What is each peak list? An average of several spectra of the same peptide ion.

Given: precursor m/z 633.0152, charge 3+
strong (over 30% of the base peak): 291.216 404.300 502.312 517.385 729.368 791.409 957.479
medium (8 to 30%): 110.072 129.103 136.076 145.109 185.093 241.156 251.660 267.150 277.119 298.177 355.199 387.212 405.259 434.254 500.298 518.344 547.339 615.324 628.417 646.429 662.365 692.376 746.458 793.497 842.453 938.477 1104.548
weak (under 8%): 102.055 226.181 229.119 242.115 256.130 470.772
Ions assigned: y1 +K[iTRAQ4plex] 291.22, y2 +L 404.30, y3 +L 517.39, y4 +E 646.43, y5 +F 793.50, b2 +[iTRAQ4plex]-NQ 387.21, b3 +L 500.30, b4 +D 615.32, b5 +N 729.37, b6 +L 842.45, b7 +D 957.48, b8 +F 1104.55, y4-18 628.42, internal LD 229.12, internal FE 277.12, E immonium 102.06, cleaved tag 145.11
Matches: {"[iTRAQ4plex]-NQLDNLDFFELLK[iTRAQ4plex]": 0.99}
PTMs: an iTRAQ 4-plex tag on the N-terminus and an iTRAQ 4-plex tag on K13; Share of listed intensity explained: 56%

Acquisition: The sample comes from Plasmodium falciparum. Peptide fragmentation: HCD.